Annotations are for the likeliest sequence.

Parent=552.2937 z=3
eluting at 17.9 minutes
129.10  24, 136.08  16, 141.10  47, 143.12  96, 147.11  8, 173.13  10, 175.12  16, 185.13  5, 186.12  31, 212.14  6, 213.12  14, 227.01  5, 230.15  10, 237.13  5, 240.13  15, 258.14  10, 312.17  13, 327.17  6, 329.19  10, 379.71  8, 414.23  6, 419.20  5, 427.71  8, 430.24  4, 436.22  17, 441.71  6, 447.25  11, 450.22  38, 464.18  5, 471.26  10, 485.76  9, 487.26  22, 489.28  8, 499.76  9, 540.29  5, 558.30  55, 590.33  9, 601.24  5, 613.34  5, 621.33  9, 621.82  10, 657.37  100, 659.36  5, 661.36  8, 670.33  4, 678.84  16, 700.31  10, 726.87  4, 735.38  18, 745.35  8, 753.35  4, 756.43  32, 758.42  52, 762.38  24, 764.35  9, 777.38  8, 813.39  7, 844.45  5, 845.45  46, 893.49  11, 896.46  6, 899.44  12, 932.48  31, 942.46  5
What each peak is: y1 175.12; y3 329.19; y4 430.24; y5 487.26; y6 558.30; y7 657.37; y8 756.43; y9 893.49; y9^2 447.25; y12^2 621.33; y13^2 678.84; y14^2 735.38; b6 762.38; b7 899.44; b7^2 450.22; b8^2 499.76; y3-NH3 312.17; y6-H2O 540.29; y13-NH3^2 670.33; y14-NH3^2 726.87; b2-H2O^2 141.10; b6-NH3 745.35; b7-NH3^2 441.71; int. HV 237.13; int. AGTP 327.17; int. DYGQ 464.18; immonium Y 136.08; y12^2+i 621.82
Peptide call: K[Carbamidomethyl]LDYGQHVVAGTPGR (prob. 50%); alternatively [Carbamidomethyl]-KLDYGQHVVAGTPGR (prob. 35%)
The peaks do not settle the modification site.
Species: Homo sapiens | Measured neutral mass: 1653.859 Da

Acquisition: Sample origin: Homo sapiens. The protease used was trypsin. Precursors were fragmented using HCD; instrument: Orbitrap Exploris 480.